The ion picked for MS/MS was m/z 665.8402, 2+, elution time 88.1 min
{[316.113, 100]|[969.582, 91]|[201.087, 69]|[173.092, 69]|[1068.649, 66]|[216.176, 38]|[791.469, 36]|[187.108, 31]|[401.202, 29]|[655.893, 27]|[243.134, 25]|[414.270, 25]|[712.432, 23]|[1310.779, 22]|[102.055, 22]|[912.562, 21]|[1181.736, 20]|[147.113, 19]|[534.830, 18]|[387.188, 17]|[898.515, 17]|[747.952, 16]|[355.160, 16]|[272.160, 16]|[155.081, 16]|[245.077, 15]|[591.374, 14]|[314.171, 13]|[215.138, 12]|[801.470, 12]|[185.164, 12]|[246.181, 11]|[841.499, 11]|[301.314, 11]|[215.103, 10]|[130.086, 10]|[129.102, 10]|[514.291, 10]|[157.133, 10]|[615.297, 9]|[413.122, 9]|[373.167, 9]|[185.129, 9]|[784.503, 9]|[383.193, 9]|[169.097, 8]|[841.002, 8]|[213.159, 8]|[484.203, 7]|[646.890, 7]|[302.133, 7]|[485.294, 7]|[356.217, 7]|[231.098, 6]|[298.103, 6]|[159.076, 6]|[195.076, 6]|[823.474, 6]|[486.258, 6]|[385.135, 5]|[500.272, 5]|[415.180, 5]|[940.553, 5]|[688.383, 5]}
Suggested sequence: EEGDVLEAVLEK
Estimated probability: 0.90
PTMs: none
Chemical formula: C57H95N13O23
Monoisotopic mass: 1329.6664 Da
Precursor error: -0.4 ppm
Explained intensity: 17%
Protein match: Reticulon-3 (Rtn3, Q9ES97)
Protein's organism: Mus musculus
Stretches of unproven order: E1-G3, D4-V5, E7-E11
Fragment ions:
| m/z | ion |
|---|---|
| 147.113 | y1 |
| 688.383 | y6 |
| 801.470 | y7 |
| 316.113 | b3 |
| 129.102 | y1-H2O |
| 130.086 | y1-NH3 |
| 298.103 | b3-H2O |
| 413.122 | b4-H2O |
| 102.055 | a1 |
| 231.098 | a2 |

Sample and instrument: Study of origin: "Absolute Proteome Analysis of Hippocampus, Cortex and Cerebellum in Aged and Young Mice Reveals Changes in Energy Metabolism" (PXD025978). Sample: Mus musculus. The sample: strain: C57BL/10J; extract: SDS lysate, MED FASP LysC and trypsin digest. The enzyme used for digestion was trypsin. Instrument used: Q Exactive HF. Fragmentation used: HCD.